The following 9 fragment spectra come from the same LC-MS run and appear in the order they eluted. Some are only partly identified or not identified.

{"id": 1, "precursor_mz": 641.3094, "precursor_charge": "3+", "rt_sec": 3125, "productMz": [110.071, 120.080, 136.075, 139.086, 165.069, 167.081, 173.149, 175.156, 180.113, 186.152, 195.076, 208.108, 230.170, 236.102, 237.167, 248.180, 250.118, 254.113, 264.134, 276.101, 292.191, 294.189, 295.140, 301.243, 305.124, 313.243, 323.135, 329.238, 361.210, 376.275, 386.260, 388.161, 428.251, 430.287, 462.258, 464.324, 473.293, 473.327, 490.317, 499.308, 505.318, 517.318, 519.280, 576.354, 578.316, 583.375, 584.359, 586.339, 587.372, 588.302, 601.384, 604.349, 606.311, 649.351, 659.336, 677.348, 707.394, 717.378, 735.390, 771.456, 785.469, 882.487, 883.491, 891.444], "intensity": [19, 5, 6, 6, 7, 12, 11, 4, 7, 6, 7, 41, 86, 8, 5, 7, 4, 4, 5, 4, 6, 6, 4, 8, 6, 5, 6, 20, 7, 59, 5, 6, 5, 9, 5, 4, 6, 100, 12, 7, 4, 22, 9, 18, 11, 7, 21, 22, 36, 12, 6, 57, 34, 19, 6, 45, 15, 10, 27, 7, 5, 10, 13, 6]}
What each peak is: cleaved tag = 230.17, y2^2 = 237.17, a1 = 301.24, b1 = 329.24, y1 = 376.28, b2 = 430.29, y2 = 473.33, b3-H2O = 499.31, b3 = 517.32, a4 = 576.35, y3-H2O = 583.38, y3-NH3 = 584.36, b4-H2O = 586.34, y3 = 601.38, b4 = 604.35, a5 = 707.39, b5-H2O = 717.38, b5 = 735.39, y5-CH4SO = 771.46, b7-H3PO4 = 891.44
Candidates:
1) (tmt)-VTSSMSS(ph)PSM(ox)QPK(tmt) with an M+1 precursor [more likely than not, 75%]
2) (tmt)-VTSSMS(ph)SPSM(ox)QPK(tmt) with an M+1 precursor [less likely, 15%]
3) (tmt)-VTSSMSSPS(ph)M(ox)QPK(tmt) with an M+1 precursor [less likely, 5%]

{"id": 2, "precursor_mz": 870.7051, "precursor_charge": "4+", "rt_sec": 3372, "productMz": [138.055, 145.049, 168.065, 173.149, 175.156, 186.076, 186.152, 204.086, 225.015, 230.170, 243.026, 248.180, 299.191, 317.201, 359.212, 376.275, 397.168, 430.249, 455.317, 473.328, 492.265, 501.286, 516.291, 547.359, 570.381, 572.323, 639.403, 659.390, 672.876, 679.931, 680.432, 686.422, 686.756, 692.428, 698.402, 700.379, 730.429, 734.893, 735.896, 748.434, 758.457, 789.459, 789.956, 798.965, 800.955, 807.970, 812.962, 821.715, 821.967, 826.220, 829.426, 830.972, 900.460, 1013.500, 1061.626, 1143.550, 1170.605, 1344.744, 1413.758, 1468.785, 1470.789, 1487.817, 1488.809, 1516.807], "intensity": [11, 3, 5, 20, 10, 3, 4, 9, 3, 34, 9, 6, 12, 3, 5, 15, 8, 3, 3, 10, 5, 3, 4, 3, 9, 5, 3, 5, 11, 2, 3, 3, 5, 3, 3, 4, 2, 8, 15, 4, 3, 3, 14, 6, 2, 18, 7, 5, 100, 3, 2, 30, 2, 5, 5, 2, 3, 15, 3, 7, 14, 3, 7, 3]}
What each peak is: cleaved tag = 230.17, b1 = 359.21, y1 = 376.28, b2 = 430.25, y2-H2O = 455.32, y2 = 473.33, b3 = 501.29, y6-H3PO4^2 = 547.36, y3 = 570.38, b4 = 572.32, y4-H3PO4 = 639.40, y9-H3PO4^2 = 679.93, y9-H3PO4^2 isotope = 680.43, internal-PGK(tmt)GE = 698.40, b5 = 700.38, b6 = 829.43, b7 = 900.46, b10 = 1143.55
Candidates:
1) (tmt)-EAAAQEAGADT(ph)PGK(tmt)GEPPAPK(tmt)S(ph)PPK(tmt) with an M+2 precursor [almost certain, 99%]
PTMs: a TMT 6/10/11-plex tag on the N-terminus, phosphorylation on T11, a TMT 6/10/11-plex tag on K14, a TMT 6/10/11-plex tag on K21, phosphorylation on S22 and a TMT 6/10/11-plex tag on K25
Theoretical neutral mass: 3476.7765 Da
Explained intensity: 21%
Bonds covered: 11 of 24

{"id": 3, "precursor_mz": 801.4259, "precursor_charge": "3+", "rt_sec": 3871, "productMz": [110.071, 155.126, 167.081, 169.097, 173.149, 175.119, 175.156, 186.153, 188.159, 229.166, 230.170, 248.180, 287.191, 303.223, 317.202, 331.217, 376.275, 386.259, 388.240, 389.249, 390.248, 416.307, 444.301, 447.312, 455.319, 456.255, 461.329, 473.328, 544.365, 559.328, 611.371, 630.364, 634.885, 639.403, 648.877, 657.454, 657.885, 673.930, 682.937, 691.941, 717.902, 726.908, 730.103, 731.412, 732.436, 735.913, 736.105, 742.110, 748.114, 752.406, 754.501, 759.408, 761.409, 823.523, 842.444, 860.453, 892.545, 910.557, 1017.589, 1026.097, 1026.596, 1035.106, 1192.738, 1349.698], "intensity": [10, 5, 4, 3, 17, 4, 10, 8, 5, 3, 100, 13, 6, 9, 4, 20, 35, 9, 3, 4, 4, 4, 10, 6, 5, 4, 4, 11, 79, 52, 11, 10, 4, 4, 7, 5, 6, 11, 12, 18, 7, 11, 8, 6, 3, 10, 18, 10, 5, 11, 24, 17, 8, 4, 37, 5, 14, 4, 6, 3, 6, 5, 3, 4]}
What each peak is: cleaved tag = 230.17, a1 = 303.22, b1 = 331.22, y1 = 376.28, a2 = 416.31, b2 = 444.30, y2 = 447.31, y3 = 544.37, b4-H2O = 611.37, y4 = 657.45, y9-H3PO4^2 = 682.94, y5 = 754.50, y6-H3PO4 = 823.52, y7-H3PO4 = 910.56
Candidates:
1) (tmt)-TLNAET(ph)PK(tmt)SS(ph)PLPAK(tmt) with an M+1 precursor [highly likely, 85%]
2) (tmt)-TLNAET(ph)PK(tmt)S(ph)SPLPAK(tmt) with an M+1 precursor [less likely, 10%]
PTMs: a TMT 6/10/11-plex tag on the N-terminus, phosphorylation on T6, a TMT 6/10/11-plex tag on K8, phosphorylation on S10 and a TMT 6/10/11-plex tag on K15
Theoretical neutral mass: 2400.2675 Da
Explained intensity: 42%
Bonds covered: 7 of 14

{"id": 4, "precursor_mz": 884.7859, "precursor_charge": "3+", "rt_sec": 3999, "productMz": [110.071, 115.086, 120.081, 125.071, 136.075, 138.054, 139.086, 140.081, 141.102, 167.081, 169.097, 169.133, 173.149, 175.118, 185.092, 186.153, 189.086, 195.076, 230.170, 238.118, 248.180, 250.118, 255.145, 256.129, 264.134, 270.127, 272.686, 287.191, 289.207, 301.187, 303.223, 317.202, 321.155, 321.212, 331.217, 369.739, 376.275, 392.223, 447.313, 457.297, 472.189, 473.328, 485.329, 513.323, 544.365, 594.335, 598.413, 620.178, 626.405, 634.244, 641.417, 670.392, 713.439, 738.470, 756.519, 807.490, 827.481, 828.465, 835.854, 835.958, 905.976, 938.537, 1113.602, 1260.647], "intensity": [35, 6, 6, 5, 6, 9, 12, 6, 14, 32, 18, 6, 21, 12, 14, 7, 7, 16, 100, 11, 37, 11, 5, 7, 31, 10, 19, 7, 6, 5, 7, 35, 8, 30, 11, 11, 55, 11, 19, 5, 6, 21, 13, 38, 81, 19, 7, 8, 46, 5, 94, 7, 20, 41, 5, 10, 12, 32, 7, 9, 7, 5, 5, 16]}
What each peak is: internal-PA-CO = 141.10, internal-PA = 169.10, internal-ST = 189.09, cleaved tag = 230.17, internal-PAS-H2O = 238.12, internal-PAS = 256.13, y3^2 = 272.69, a1 = 289.21, b1 = 317.20, y4^2 = 321.21, y5^2 = 369.74, y1 = 376.28, y2 = 447.31, a3 = 485.33, b3 = 513.32, y3 = 544.37, a4 = 598.41, b4 = 626.41, y4 = 641.42, b5 = 713.44, y5 = 738.47, y6-H3PO4 = 807.49, b6 = 827.48, y7-H3PO4 = 938.54, b9-NH3 = 1113.60
Candidates:
1) (tmt)-SPVLSNTTTEPASTMS(ph)PPPAK(tmt) with an M+1 precursor [more likely than not, 75%]
2) (tmt)-SPVLSN(deam)T(ph)TTEPASTMSPPPAK(tmt) [less likely, 10%]
3) (tmt)-SPVLSNT(ph)TTEPASTMSPPPAK(tmt) with an M+1 precursor [less likely, 5%]

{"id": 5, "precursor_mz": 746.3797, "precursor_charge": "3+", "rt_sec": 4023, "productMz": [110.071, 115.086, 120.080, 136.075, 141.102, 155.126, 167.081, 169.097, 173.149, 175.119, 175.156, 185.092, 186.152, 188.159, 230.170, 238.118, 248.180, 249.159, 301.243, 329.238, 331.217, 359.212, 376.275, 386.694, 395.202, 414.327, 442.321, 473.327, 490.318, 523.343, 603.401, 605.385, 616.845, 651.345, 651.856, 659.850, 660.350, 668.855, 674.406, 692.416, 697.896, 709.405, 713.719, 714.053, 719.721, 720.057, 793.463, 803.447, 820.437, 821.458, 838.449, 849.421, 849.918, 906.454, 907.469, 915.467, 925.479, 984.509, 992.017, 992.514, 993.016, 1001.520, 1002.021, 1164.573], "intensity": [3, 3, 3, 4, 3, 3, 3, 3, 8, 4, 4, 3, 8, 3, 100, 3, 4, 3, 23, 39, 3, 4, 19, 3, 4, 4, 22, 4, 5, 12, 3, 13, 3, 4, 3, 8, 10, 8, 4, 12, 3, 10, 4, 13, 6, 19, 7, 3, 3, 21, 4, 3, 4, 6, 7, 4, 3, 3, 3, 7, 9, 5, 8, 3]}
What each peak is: immonium F = 120.08, immonium Y = 136.08, cleaved tag = 230.17, a1 = 301.24, b1 = 329.24, y1 = 376.28, a2 = 414.33, b2 = 442.32, y2 = 523.34, b3 = 605.39, y10-H3PO4^2 = 659.85, y10-H3PO4^2 isotope = 660.35, b4-H2O = 674.41, b4 = 692.42, y4 = 709.41, b5-NH3 = 803.45, y5-H2O = 820.44, y5 = 838.45, y6-H2O = 907.47, y6 = 925.48
Candidates:
1) (tmt)-VIYSQPS(ph)ARSEGEFK(tmt) with an M+1 precursor [about even, 60%]
2) (tmt)-VIYSQPSARS(ph)EGEFK(tmt) with an M+1 precursor [less likely, 20%]
3) (tmt)-VIYS(ph)Q(deam)PSARSEGEFK(tmt) [less likely, 15%]

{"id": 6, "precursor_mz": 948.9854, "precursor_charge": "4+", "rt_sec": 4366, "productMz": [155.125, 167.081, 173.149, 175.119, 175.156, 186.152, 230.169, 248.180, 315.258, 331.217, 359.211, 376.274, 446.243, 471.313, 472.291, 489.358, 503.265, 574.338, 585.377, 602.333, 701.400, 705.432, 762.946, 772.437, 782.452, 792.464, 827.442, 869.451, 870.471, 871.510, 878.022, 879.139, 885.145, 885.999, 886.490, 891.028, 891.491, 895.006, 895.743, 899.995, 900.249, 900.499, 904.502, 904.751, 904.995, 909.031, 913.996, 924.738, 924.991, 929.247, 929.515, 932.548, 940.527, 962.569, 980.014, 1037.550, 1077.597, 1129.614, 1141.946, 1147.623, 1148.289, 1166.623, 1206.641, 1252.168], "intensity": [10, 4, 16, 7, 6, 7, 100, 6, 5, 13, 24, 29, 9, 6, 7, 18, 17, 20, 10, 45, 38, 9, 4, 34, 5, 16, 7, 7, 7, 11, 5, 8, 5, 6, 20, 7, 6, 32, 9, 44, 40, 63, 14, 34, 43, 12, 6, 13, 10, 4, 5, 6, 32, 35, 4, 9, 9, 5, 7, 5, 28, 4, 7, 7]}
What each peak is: cleaved tag = 230.17, a1 = 331.22, b1 = 359.21, y1 = 376.27, b2 = 446.24, y7-H3PO4^2 = 472.29, y2 = 489.36, b3 = 503.27, a4 = 574.34, b4 = 602.33, b5 = 701.40, b6 = 772.44, internal-PQK(tmt)ED = 827.44, b13-H3PO4^2 = 870.47, b7 = 871.51, b14-H3PO4^2 = 914.00, b8-H3PO4 = 940.53, b10-H3PO4 = 1166.62
Candidates:
1) (tmt)-ESGVVAVS(ph)PEK(tmt)SESPQK(tmt)EDGLS(ph)SQLK(tmt) with an M+1 precursor [about even, 40%]
2) (tmt)-ESGVVAVS(ph)PEK(tmt)SESPQK(tmt)EDGLSS(ph)QLK(tmt) with an M+1 precursor [less likely, 35%]
3) (tmt)-ESGVVAVS(ph)PEK(tmt)SES(ph)PQK(tmt)EDGLSSQLK(tmt) with an M+1 precursor [less likely, 5%]
4) none of these [less likely, 20%]

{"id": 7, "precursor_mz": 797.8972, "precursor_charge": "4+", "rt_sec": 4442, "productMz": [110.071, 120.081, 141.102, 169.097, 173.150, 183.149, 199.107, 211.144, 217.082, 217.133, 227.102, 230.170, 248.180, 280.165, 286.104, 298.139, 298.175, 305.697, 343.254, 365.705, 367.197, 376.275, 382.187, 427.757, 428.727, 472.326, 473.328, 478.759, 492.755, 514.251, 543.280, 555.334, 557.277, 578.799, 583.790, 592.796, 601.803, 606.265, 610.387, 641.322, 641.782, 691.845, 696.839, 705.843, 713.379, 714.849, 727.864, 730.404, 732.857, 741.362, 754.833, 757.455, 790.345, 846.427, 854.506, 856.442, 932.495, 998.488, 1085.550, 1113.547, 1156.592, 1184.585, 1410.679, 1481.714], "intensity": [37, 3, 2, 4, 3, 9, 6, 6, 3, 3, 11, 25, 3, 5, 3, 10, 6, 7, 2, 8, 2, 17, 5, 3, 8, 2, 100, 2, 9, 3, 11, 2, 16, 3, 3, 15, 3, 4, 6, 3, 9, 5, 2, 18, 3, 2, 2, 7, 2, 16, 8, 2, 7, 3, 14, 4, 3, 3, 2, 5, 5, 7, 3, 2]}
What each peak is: immonium H = 110.07, immonium F = 120.08, internal-AP-CO = 141.10, internal-AP = 169.10, internal-PL-CO = 183.15, internal-PE-CO = 199.11, internal-PL = 211.14, internal-SE = 217.08, internal-PE = 227.10, cleaved tag = 230.17, internal-PLS-H2O = 280.17, internal-EAP = 298.14, internal-PLS = 298.18, y3^2 = 305.70, b4^2 = 365.71, y1 = 376.28, internal-PFH = 382.19, y5^2 = 427.76, b6-H3PO4^2 = 428.73, y2 = 473.33, b7-H3PO4^2 = 492.76, internal-PLSSE = 514.25, b8-H3PO4^2 = 557.28, b9-H3PO4^2 = 592.80, b8^2 = 606.27, y3 = 610.39, b10-H3PO4^2 = 641.32, b9^2 = 641.78, b11-H3PO4^2 = 705.84, b4-NH3 = 713.38, b4 = 730.40, b12-H3PO4^2 = 741.36, b11^2 = 754.83, y4 = 757.46, b12^2 = 790.35, b14-H3PO4^2 = 846.43, y5 = 854.51, b6-H3PO4 = 856.44, b8-H3PO4 = 1113.55, b9-H3PO4 = 1184.59, b11-H3PO4 = 1410.68, b12-H3PO4 = 1481.71
Candidates:
1) (tmt)-TRQDGS(ph)QEAPEAPLSSELEPFHPK(tmt) [almost certain, 99%]
PTMs: a TMT 6/10/11-plex tag on the N-terminus, phosphorylation on S6 and a TMT 6/10/11-plex tag on K24
Theoretical neutral mass: 3187.5593 Da
Explained intensity: 86%
Bonds covered: 10 of 23

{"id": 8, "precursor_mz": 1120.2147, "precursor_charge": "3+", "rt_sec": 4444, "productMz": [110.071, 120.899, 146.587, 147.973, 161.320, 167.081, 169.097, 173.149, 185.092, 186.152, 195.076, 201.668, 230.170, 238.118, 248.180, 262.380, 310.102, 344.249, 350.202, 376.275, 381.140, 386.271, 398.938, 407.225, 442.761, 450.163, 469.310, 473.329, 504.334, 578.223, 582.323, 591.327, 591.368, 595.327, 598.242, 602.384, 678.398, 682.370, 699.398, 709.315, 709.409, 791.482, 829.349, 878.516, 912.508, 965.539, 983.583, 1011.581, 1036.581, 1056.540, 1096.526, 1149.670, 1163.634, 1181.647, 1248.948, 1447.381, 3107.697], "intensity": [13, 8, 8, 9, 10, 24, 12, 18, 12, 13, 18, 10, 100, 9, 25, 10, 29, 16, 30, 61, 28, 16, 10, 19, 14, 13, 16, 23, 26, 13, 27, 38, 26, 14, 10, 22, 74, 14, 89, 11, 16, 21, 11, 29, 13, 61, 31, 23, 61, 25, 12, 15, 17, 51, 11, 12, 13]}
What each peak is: cleaved tag = 230.17, y1 = 376.28, b1 = 386.27, b2-H2O = 469.31, y2 = 504.33, b9-NH3^2 = 591.33, y3 = 591.37, y4 = 678.40, y5 = 791.48, y6 = 878.52, y7 = 965.54, y8 = 1036.58, y9 = 1149.67, b9-NH3 = 1181.65
Candidates:
1) (tmt)-RTPNNVVSTPAPS(ph)PDAS(ph)QLASSLSSQK(tmt) with an M+1 precursor [less likely, 25%]
2) (tmt)-RT(ph)PNNVVSTPAPS(ph)PDASQLASSLSSQK(tmt) with an M+1 precursor [less likely, 15%]
3) (tmt)-RT(ph)PNNVVST(ph)PAPSPDASQLASSLSSQK(tmt) with an M+1 precursor [less likely, 10%]
4) (tmt)-RTPNNVVST(ph)PAPS(ph)PDASQLASSLSSQK(tmt) with an M+1 precursor [less likely, 10%]
5) none of these [about even, 40%]

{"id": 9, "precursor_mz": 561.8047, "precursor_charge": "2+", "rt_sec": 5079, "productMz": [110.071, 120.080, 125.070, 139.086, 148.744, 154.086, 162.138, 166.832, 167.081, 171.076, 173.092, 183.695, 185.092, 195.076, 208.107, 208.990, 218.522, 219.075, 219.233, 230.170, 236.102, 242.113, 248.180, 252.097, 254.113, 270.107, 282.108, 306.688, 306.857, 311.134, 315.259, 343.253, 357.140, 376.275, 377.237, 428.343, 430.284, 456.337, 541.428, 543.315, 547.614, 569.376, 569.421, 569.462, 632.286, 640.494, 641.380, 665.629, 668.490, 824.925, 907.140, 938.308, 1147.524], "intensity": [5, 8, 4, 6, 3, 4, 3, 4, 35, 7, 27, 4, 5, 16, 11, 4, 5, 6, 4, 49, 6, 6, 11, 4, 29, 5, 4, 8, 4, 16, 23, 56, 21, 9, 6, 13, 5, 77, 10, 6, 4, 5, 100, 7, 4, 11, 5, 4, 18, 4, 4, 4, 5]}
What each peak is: y2 = 173.09, cleaved tag = 230.17, y3-H3PO4 = 242.11, a1 = 315.26, b1 = 343.25, y4-H3PO4 = 357.14, a2 = 428.34, b2 = 456.34, a3 = 541.43, b3 = 569.42, a4 = 640.49, b4 = 668.49
Candidates:
1) (tmt)-ILLVDS(ph)PG [almost certain, 99%]
PTMs: a TMT 6/10/11-plex tag on the N-terminus and phosphorylation on S6
Theoretical neutral mass: 1121.5936 Da
Explained intensity: 58%
Bonds covered: 5 of 7
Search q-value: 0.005

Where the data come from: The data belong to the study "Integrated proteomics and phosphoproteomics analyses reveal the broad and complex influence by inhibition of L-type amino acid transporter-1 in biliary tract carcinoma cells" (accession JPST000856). The biological material was derived from Homo sapiens. Experimental condition: strain: HuCCT1; material: biliary tract cancer cells; extract: IMAC phosphopeptide enrichment. For digestion, trypsin was used. Acquisition was done on Q Exactive.